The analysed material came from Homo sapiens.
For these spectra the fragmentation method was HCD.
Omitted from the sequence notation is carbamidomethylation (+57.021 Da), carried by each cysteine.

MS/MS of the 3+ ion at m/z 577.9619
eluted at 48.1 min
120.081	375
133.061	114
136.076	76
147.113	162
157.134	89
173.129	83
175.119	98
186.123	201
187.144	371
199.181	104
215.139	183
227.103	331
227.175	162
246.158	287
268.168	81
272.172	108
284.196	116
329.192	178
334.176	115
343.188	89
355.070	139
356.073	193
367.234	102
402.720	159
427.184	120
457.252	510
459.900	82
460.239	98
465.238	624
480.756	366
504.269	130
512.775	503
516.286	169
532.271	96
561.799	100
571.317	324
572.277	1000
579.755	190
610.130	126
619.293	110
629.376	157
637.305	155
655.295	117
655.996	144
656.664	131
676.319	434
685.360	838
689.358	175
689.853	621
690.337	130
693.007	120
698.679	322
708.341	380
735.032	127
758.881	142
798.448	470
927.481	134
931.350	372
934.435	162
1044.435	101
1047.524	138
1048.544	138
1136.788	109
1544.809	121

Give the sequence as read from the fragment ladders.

Precursor: m/z 577.9619; charge: 3+; neutral mass: 1730.864 Da.

The y ions, taken from the C-terminus, build up from water plus a proton (19.018):
y1 175.119: +156.101 = R
y2 272.172: +97.053 = P
y3 329.192: +57.020 = G
y4 457.252: +128.060 = Q
y5 572.277: +115.025 = D
y6 685.360: +113.083 = L/I
y7 798.448: +113.088 = L/I
y8 927.481: +129.033 = E
The whole peptide (MH+) lies 804.39 above the last y ion, matching unidentified residues

From the N-terminus, the b series, with one proton (1.007) as its origin:
b2 215.139: +214.132 = possibly L/I + T
b(n) 637.305: +422.166 = unidentified residues
b(n) 708.341: +71.036 = A
b(n) 934.435: +226.094 = possibly E + P
b(n) 1047.524: +113.089 = L/I

The complement of y 927.481 lies 97.06 from b 708.341: P

Result: [214.132][422.166]APELLDQGPR, incomplete where a mass is shown. Leu and Ile weigh the same, so both are written L.

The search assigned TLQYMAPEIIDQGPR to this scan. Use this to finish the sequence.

214.132: TL, 214.132 by calculation
422.166: QYM, 422.162 by calculation
Its calculated mass is 1730.866 Da, and the precursor gives 1730.864.

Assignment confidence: near certain, 99%
Fragment ions: 572.277 is y5 | 685.360 is y6 | 457.252 is y4 | 512.775 is y9++ | 798.448 is y7 | 708.341 is b6 | 187.144 is a2 | 227.103 is int. PE | 215.139 is b2 | 329.192 is y3 | 227.175 is int. II | 934.435 is b8 | 637.305 is b5 | 1047.524 is b9 | 927.481 is y8 | 504.269 is y9-NH3++ | 690.337 is b6-H2O | 334.176 is y6-H2O++ | 619.293 is b5-H2O | 272.172 is y2 | 199.181 is int. II-CO | 175.119 is y1 | 343.188 is y6++ | 136.076 is Y immonium